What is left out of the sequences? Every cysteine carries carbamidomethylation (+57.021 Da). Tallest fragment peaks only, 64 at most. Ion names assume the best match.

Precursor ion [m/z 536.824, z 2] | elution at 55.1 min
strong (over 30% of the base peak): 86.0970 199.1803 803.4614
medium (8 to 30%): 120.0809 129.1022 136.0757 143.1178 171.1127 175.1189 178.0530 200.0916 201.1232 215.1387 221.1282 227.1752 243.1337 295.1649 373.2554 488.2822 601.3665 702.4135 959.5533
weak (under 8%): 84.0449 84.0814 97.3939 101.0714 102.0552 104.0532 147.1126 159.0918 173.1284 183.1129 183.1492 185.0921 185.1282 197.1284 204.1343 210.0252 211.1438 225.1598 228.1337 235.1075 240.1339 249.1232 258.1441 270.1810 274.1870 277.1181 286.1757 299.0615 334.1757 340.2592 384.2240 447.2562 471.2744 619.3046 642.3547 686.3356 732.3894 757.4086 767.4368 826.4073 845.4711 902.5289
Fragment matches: 175.1189 -> y(1) +R | 274.1870 -> y(2) +V | 373.2554 -> y(3) +V | 488.2822 -> y(4) +D | 601.3665 -> y(5) +L | 702.4135 -> y(6) +T | 803.4614 -> y(7) +T | 902.5289 -> y(8) +V | 959.5533 -> y(9) +G | 171.1127 -> b(2) +LG | 270.1810 -> b(3) +V | 471.2744 -> y(9)-H2O²⁺ | 143.1178 -> a(2) | 173.1284 -> int. VT-CO | 183.1129 -> int. VT-H2O | 197.1284 -> int. TL-H2O | 201.1232 -> int. VT | 215.1387 -> int. TL | 240.1339 -> int. GVT-H2O | 258.1441 -> int. GVT | 86.0970 -> immonium L/I
Rank 1: LGVTTLDVVR
Confidence: strong, 90%
Alternatives: IGVTTLDVVR (very weak, 10%)
Leucine and isoleucine cannot be told apart here.
Modifications: none | Chemical formula: C47H85N13O15 | Theoretical neutral mass: 1071.6288 Da | Intensity explained: 48% | Protein match: Malate dehydrogenase (PLOB_00047533, A0ABN8PVY9) | Location: 169-178 | Protein's organism: Porites lobata | Peptide ends: one end was not made by the enzyme | Residues whose order the peaks leave open: none

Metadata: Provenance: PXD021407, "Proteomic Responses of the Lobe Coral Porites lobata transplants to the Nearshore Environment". Biological source: Porites lobata. Sample conditions: material: coral fragment; extract: host S9 post-mitochondrial protein fraction, tryptic digest. The proteins were cleaved with trypsin. Measured on Q Exactive (HCD).